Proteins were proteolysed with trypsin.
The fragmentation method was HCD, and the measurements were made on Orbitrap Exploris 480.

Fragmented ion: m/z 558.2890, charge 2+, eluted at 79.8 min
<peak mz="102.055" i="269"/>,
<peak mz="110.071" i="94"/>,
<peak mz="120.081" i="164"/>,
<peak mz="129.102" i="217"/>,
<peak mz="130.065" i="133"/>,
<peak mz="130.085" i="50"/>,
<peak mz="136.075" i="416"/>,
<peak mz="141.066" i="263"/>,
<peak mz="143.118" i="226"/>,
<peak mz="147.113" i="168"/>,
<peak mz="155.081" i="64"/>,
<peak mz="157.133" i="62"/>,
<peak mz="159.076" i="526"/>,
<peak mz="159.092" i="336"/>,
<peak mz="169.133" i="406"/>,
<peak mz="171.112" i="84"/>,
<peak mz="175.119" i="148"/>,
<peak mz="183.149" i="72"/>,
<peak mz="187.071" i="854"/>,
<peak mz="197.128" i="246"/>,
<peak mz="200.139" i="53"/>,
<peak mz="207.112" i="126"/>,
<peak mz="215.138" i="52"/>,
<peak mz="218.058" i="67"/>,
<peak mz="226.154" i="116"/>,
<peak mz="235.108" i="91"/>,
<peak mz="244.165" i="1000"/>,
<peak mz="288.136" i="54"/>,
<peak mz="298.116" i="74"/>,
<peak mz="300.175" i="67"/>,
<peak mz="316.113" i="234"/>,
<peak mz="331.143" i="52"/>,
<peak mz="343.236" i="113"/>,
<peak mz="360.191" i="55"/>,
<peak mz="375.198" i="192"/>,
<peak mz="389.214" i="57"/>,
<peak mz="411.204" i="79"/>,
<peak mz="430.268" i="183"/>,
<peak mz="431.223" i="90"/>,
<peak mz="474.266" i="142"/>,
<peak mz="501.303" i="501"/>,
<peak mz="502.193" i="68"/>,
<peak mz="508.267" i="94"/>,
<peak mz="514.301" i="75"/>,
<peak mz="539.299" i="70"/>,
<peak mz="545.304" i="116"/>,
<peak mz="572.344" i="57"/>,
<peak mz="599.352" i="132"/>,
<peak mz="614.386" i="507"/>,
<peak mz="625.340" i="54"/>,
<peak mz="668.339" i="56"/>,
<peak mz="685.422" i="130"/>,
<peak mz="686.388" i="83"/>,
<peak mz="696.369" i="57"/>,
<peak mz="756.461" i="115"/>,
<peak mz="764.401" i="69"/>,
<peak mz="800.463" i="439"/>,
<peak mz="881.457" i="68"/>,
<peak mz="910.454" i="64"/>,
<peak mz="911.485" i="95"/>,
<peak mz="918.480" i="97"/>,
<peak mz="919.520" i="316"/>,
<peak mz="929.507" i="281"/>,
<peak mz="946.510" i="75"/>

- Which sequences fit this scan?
  GEEWLASVPK (99%)

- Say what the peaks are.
  244.165 y2, 187.071 b2, 159.076 a2, 614.386 y6, 501.303 y5, 800.463 y7, 159.092 W immonium, 929.507 y8, 102.055 E immonium, 316.113 b3, 129.102 y1-H2O, 430.268 y4, 147.113 y1, 226.154 y2-H2O, 343.236 y3, 502.193 b4, 130.085 y1-NH3
Another precursor seems to contribute: PVYALGGLTPK (2+, m/z 558.33): 197.128 b2, 360.191 b3, 685.422 y7, 756.461 y8, 919.520 y9